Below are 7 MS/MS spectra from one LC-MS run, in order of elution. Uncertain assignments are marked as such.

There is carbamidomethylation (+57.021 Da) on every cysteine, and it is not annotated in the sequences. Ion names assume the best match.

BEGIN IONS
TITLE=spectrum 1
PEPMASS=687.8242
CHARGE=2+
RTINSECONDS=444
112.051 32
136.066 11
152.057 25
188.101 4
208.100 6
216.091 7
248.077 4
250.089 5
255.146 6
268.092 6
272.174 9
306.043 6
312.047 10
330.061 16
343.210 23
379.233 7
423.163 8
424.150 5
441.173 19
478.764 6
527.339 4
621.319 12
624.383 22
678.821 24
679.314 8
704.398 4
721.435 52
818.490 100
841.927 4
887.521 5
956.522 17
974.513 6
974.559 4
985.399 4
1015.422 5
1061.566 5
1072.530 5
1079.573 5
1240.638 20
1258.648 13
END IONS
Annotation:
y2 +PR: 272.174
y3 +A: 343.210
y5 +AL: 527.339
y6 +P: 624.383
y7 +P: 721.435
y8 +P: 818.490
y10 +SS[Phospho]: 1072.530
y2-17: 255.146
y7-17: 704.398
y9-98: 887.521
y10-98: 974.559
y11-98: 1061.566
b10-17: 1015.422
a2: 188.101
prec-18^2: 678.821
prec-17^2: 679.314
int(PPAL): 379.233
Best candidate: QSSSS[Phospho]PPPALAPR (0.95) / QSSS[Phospho]SPPPALAPR (0.05)
The fragments leave the site open.

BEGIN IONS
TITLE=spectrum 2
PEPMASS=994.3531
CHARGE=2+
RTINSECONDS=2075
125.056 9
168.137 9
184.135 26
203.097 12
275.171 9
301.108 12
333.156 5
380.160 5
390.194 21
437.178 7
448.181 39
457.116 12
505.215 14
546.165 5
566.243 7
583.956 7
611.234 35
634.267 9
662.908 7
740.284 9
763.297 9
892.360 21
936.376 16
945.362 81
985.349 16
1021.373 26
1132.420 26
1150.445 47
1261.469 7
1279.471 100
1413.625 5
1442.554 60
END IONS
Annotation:
y3 +GAK: 275.171
y4 +D: 390.194
y6 +ED: 634.267
y7 +E: 763.297
y8 +E: 892.360
y10 +EE: 1150.445
y11 +E: 1279.471
y12 +Y: 1442.554
b5: 546.165
y10-18: 1132.420
y11-18: 1261.469
b4-98: 301.108
b5-98: 448.181
b7-98: 740.284
prec-98^2: 945.362
prec-18^2: 985.349
Best candidate: SSGS[Phospho]FYEEEEEEDDGAK (0.40) / S[Phospho]SGSFYEEEEEEDDGAK (0.35) / SS[Phospho]GSFYEEEEEEDDGAK (0.25)
The fragments leave the site open.

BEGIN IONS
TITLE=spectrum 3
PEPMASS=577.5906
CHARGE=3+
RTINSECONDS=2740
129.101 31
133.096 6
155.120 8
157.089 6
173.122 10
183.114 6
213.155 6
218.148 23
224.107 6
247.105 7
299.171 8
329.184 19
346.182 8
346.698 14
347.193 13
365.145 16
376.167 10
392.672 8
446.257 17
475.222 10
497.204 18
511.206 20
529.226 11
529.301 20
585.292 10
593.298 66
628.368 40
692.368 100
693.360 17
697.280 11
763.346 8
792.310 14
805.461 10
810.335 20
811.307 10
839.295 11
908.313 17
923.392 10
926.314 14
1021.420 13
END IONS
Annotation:
y2 +AK: 218.148
y3 +E: 347.193
y4 +V: 446.257
y5 +M[Oxidation]: 593.298
y6 +V: 692.368
y7 +I: 805.461
b7: 839.295
b8 +S: 926.314
y1-18: 129.101
y3-18: 329.184
y5-64: 529.301
y6-64: 628.368
b5-98: 529.226
b8-18: 908.313
b9-18^2: 511.206
int(VM[Oxidation]V): 346.182
int(VM[Oxidation]VE): 475.222
Best candidate: DDKTS[Phospho]PDSIVM[Oxidation]VEAK (0.85) / DDKT[Phospho]SPDSIVM[Oxidation]VEAK (0.15)
The fragments leave the site open.

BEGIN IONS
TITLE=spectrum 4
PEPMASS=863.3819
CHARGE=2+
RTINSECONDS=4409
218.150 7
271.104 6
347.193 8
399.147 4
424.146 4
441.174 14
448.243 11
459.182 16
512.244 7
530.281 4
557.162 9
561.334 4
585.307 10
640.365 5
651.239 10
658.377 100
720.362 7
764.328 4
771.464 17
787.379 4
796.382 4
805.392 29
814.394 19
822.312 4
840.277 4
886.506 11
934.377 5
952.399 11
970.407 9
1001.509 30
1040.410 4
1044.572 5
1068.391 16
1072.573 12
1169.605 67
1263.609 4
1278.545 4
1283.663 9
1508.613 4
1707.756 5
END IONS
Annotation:
y2 +AK: 218.150
y3 +E: 347.193
y4 +T: 448.243
y5 +L: 561.334
y6 +P: 658.377
y7 +I: 771.464
y9 +DD: 1001.509
y10 +A: 1072.573
y11 +P: 1169.605
y11^2: 585.307
y12 +N: 1283.663
b5: 557.162
b8 +PAD: 840.277
b10 +DI: 1068.391
b12 +PL: 1278.545
b14 +TE: 1508.613
y6-18: 640.365
y14-98^2: 720.362
b5-98: 459.182
b10-98: 970.407
prec-98^2: 814.394
Best candidate: STSS[Phospho]NPADDIPLTEAK (0.40) / STS[Phospho]SNPADDIPLTEAK (0.35) / S[Phospho]TSSNPADDIPLTEAK (0.10) / ST[Phospho]SSNPADDIPLTEAK (0.10)
The fragments leave the site open.

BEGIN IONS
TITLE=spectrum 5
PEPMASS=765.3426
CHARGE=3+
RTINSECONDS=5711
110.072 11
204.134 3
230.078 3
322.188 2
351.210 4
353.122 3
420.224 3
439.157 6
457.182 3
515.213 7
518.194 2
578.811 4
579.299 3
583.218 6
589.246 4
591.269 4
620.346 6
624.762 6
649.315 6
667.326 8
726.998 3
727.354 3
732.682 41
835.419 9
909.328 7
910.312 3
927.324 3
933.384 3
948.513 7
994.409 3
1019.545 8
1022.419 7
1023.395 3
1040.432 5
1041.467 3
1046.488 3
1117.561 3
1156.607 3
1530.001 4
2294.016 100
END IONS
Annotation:
y2 +GK: 204.134
y3 +F: 351.210
y4 +S[Phospho]: 518.194
y9: 1046.488
b2 +ND: 230.078
b5 +SHE: 583.218
b9: 1040.432
b10^2 +H: 589.246
b11^2 +A: 624.762
y4-98: 420.224
y6-98: 620.346
y8-98: 835.419
y9-98: 948.513
y10-98: 1019.545
y11-98: 1156.607
y11-98^2: 578.811
b8-18: 909.328
b8-17: 910.312
b9-18: 1022.419
b9-17: 1023.395
prec-98^3: 732.682
prec: 2294.016
int(IHA): 322.188
immonium H: 110.072
Best candidate: NDSHEENTIHALSQSIS[Phospho]FGK (0.90) / NDSHEENTIHALSQS[Phospho]ISFGK (0.10)
The fragments leave the site open.

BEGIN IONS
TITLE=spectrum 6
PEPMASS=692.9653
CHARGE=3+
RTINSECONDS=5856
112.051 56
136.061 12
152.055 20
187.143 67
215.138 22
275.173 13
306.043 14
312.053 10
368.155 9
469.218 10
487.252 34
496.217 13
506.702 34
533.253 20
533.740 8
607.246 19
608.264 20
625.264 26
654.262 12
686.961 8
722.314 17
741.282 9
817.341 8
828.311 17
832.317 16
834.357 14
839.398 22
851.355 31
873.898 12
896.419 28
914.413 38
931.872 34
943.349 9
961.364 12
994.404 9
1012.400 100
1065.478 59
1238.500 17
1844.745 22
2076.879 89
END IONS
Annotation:
y2 +QK: 275.173
y4 +PD: 487.252
y5 +S[Phospho]: 654.262
y6 +S: 741.282
y7 +S: 828.311
y9 +PS: 1012.400
y9^2: 506.702
y11 +PE: 1238.500
y16^2: 931.872
b2 +TL: 215.138
b7: 839.398
b9 +PE: 1065.478
b9^2: 533.253
y9-98: 914.413
y9-18: 994.404
y16-18: 1844.745
a2: 187.143
prec-18^3: 686.961
prec: 2076.879
int(TEH): 368.155
int(TEHQ): 496.217
Best candidate: TLETEHQPEPSSSS[Phospho]PDQK (0.80) / TLETEHQPEPSSS[Phospho]SPDQK (0.05)
The fragments leave the site open.

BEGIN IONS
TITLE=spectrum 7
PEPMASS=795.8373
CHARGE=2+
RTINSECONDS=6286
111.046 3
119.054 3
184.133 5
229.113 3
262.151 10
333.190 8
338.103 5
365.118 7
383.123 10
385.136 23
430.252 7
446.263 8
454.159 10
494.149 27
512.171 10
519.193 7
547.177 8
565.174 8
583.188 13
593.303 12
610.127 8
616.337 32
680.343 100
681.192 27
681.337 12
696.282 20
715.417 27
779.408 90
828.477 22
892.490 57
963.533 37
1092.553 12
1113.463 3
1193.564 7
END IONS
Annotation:
y2 +SR: 262.151
y3 +A: 333.190
y5 +M[Oxidation]L: 593.303
y6 +S: 680.343
y7 +V: 779.408
y8 +L: 892.490
y9 +A: 963.533
y10 +E: 1092.553
y6-64: 616.337
b5-18: 610.127
Best candidate: ESS[Phospho]DEALVSM[Oxidation]LASR (0.55) / ES[Phospho]SDEALVSM[Oxidation]LASR (0.45)
The fragments leave the site open.

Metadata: Organism of origin: Arabidopsis thaliana. Digestion of the proteins employed trypsin. MS used: TripleTOF 5600.